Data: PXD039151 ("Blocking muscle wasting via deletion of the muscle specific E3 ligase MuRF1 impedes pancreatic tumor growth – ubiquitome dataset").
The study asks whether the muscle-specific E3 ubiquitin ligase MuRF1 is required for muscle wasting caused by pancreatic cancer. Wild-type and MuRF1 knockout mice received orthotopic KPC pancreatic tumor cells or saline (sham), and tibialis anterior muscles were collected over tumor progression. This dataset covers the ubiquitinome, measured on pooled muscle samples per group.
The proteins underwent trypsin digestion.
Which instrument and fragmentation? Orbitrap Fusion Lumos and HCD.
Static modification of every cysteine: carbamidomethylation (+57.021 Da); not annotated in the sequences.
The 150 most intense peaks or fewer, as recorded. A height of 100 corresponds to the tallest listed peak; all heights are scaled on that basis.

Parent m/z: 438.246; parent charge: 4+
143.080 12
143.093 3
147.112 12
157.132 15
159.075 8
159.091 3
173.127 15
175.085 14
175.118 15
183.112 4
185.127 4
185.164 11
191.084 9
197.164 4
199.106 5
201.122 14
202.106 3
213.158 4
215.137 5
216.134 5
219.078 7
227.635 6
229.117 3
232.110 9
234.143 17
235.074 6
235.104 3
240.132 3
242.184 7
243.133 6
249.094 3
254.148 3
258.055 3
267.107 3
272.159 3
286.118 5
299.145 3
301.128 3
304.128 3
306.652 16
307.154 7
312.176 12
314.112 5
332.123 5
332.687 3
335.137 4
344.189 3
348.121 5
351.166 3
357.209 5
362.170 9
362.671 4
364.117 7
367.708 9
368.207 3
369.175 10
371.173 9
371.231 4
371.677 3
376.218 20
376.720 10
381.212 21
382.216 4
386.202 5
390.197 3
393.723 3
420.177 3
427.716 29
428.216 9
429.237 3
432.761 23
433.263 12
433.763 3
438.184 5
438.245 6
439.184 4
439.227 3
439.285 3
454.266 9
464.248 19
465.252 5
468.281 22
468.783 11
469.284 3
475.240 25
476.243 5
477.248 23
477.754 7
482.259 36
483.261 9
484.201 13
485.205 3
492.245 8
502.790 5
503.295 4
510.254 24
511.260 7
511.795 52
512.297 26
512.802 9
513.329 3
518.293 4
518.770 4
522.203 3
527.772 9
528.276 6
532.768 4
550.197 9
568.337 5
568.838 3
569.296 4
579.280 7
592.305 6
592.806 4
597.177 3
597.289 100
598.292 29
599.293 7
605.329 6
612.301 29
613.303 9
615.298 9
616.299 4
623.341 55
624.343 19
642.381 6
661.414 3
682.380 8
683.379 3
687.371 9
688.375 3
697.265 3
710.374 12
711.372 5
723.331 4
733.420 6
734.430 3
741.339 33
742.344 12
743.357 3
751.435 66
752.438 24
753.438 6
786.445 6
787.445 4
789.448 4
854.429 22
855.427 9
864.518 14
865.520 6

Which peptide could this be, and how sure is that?
EEKIDLSAIKIEFSK
Assignment confidence: 99%

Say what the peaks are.
597.289 b5-H2O, 751.435 y6, 623.341 y5, 511.795 y9 2+, 482.259 b4-H2O, 598.292 b5-H2O isotope, 512.297 y9 2+ isotope, 510.254 y4, 752.438 y6 isotope, 432.761 y7 2+, 468.281 y8 2+, 381.212 y3, 376.218 y6 2+, 624.343 y5 isotope, 234.143 y2, 157.132 int. AI-CO, 173.127 int. LS-CO, 864.518 y7, 201.122 int. LS, 433.263 y7 2+ isotope, 147.112 y1, 312.176 y5 2+, 710.374 b6-H2O, 468.783 y8 2+ isotope, 376.720 y6 2+ isotope, 369.175 b3-H2O, 615.298 b5, 512.802 y9 2+ 2nd isotope, 483.261 b4-H2O isotope, 367.708 y6-NH3 2+, 159.075 int. SA, 492.245 y4-H2O, 511.260 y4 isotope, 599.293 b5-H2O 2nd isotope, 242.184 int. KI, 438.245 precursor 4+, 243.133 int. IE, 605.329 y5-H2O, 733.420 y6-H2O, 865.520 y7 isotope, 753.438 y6 2nd isotope, 568.337 y10 2+, 502.790 y9-H2O 2+, 216.134 y2-H2O, 711.372 b6-H2O isotope, 357.209 int. KID, 215.137 int. IE-CO, 382.216 y3 isotope, 183.112 int. LS-H2O, 185.127 int. AI, 518.293 int. KIEF, 503.295 y9-H2O 2+ isotope, 616.299 b5 isotope, 229.117 int. ID, 433.763 y7 2+ 2nd isotope, 299.145 b5-H2O 2+, 272.159 int. LSA, 734.430 y6-H2O isotope, 368.207 y6-NH3 2+ isotope, 254.148 int. LSA-H2O, 469.284 y8 2+ 2nd isotope, 568.838 y10 2+ isotope

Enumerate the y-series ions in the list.
y1, y2, y3, y4, y5, y6, y7, y8, y9 and y10.